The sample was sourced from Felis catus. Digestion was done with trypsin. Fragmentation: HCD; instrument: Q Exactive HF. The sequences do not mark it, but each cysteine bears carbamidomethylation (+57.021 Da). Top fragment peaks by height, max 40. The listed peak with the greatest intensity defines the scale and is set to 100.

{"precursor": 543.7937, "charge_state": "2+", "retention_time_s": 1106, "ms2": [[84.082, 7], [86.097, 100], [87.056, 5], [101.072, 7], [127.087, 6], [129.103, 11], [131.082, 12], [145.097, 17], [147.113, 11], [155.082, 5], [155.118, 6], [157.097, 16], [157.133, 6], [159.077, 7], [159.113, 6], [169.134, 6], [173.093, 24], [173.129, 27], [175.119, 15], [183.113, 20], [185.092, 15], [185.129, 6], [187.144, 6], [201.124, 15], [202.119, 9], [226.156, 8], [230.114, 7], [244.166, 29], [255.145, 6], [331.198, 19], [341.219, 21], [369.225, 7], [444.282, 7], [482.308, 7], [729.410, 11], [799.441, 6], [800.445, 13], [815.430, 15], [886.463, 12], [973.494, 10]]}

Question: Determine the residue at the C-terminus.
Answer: Lysine, K.

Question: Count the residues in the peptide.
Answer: The peptide has 11 residues.

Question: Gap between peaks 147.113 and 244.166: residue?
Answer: Gap: 97.053 | Match: proline (P) | Residue mass: 97.053

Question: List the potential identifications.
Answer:
- LSAGNAELSPK: firm

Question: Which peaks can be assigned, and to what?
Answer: y(1) at 147.11; y(2) at 244.17; y(3) at 331.20; y(4) at 444.28; y(8) at 815.43; y(9) at 886.46; y(10) at 973.49; b(2) at 201.12; y(1)-18 at 129.10; y(2)-18 at 226.16; b(2)-18 at 183.11; a(2) at 173.13; internal SA-28 at 131.08; internal SP-28 at 157.10; internal SA at 159.08; internal SP at 185.09; imm K-17 at 84.08; imm L/I at 86.10; imm N at 87.06

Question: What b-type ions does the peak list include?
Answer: b2.